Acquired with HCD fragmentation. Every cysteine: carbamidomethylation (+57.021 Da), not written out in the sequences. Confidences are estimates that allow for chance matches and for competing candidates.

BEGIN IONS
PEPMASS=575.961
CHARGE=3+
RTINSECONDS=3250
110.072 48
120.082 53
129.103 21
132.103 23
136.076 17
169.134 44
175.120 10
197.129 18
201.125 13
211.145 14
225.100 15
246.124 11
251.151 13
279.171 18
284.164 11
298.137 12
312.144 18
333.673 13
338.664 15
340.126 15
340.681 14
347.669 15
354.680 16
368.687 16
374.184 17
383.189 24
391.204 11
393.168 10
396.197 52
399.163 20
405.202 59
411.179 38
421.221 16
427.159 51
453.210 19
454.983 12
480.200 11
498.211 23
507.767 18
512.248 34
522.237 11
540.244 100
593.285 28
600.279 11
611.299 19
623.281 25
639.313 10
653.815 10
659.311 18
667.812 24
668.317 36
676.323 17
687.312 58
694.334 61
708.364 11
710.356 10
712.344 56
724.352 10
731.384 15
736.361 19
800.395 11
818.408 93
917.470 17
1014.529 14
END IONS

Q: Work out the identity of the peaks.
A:
y1 +L	132.103
y2 +F	279.171
y7	818.408
y8 +V	917.470
y9 +P	1014.529
y9++	507.767
b3 +SWH	411.179
b4 +S	498.211
b5 +L	611.299
b6 +T	712.344
b7++ +P	405.202
b12++	667.812
b13++ +L	724.352
y7-H2O	800.395
b3-H2O	393.168
b4-H2O	480.200
b5-H2O	593.285
b6-H2O	694.334
b6-H2O++	347.669
b7-H2O++	396.197
a2	246.124
int. PV-CO	169.134
int. PV	197.129
int. SL	201.125
int. HS	225.100
int. HL	251.151
int. PVS	284.164
int. SDH	340.126
int. SSDH	427.159
int. SDHL	453.210
int. PVSSDH	623.281
immonium H	110.072
immonium F	120.082
b12++ isotope	668.317

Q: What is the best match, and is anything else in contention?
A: SWHSLTPVSSDHLFL, 99%